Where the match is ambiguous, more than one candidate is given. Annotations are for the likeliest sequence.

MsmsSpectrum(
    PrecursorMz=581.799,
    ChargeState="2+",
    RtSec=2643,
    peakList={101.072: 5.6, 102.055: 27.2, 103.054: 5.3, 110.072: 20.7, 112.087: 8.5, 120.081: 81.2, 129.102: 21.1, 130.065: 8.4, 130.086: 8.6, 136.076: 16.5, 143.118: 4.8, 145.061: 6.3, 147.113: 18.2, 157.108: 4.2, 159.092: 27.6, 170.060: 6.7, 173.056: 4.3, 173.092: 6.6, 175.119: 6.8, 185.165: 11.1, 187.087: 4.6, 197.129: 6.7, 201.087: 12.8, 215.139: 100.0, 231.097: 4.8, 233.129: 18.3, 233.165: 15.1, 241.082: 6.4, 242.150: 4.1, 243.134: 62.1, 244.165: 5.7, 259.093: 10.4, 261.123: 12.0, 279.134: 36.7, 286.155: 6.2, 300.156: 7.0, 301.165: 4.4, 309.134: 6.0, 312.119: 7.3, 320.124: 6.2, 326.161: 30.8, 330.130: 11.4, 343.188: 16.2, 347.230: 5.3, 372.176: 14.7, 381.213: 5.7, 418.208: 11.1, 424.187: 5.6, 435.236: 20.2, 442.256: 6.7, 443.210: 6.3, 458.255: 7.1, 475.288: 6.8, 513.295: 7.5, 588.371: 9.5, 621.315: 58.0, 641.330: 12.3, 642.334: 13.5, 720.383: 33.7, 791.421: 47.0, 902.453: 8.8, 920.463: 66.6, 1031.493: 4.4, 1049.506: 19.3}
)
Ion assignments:
  102.055 imm(E)
  112.087 imm(R-NH3)
  136.076 imm(Y)
  159.092 imm(W)
  173.092 int(EA-CO)
  201.087 int(EA)
  215.139 a2
  231.097 int(EE-CO)
  241.082 int(EE-H2O)
  243.134 b2
  259.093 int(EE)
  261.123 y2-H2O
  279.134 y2
  286.155 int(VW)
  300.156 int(EAV)
  312.119 int(EEA-H2O)
  330.130 int(EEA)
  343.188 int(WR)
  372.176 b3
  418.208 y3-NH3
  435.236 y3
  442.256 int(VWR)
  443.210 b4
  513.295 int(AVWR)
  621.315 y4
  720.383 y5
  791.421 y6
  902.453 y7-H2O
  920.463 y7
  1031.493 y8-H2O
  1049.506 y8
ID: LEEAVWRPY (0.99)
Molecular formula: C55H79N13O15
Monoisotopic mass: 1161.5819 Da
Matched intensity: 64%
Cleavages seen: 7 of 8
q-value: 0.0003
Observed mass: 1161.583 Da

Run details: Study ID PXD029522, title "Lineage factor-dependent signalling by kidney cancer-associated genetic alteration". The sample under study is from Homo sapiens. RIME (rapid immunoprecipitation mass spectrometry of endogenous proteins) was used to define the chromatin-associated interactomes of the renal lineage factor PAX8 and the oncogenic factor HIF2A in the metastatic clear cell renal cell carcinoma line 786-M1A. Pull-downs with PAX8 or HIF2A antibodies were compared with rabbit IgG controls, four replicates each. The sample was digested using trypsin. Instrument used: Q Exactive. Fragmentation used: HCD.